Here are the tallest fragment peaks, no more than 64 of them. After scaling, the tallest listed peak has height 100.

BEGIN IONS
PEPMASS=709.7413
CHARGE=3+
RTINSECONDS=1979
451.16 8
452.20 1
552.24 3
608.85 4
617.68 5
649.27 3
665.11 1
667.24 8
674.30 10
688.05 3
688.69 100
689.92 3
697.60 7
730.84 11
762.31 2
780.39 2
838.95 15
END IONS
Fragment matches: 451.16 (y1), 452.20 (y1 13C), 552.24 (y2), 608.85 (b8-H2O(2+)), 617.68 (b8(2+)), 649.27 (y3-H2O), 667.24 (y3), 674.30 (b9(2+)), 730.84 (b10(2+)), 780.39 (y4), 838.95 (b12(2+))
Proposed peptide: (+304.21)-ELETLNTELIDTK(+304.21)
P(correct): 0.90
Next best: nothing close
PTMs: an iTRAQ 8-plex tag on the N-terminus and an iTRAQ 8-plex tag on K13; Chemical formula: C79[13C]14H159N21[15N]2O32; Share of listed intensity explained: 38%; Bond coverage: 5 of 12; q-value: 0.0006; Protein match: Golgin IMH1 (IMH1, Q06704); Protein positions: 370-382; Taxon: Saccharomyces cerevisiae; Observed mass: 2126.202 Da

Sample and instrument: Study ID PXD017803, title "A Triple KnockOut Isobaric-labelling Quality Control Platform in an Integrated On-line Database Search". Derived from Saccharomyces cerevisiae. enzyme=trypsin. These are CID spectra. MS2 resolution: low (0.5 m/z tolerance).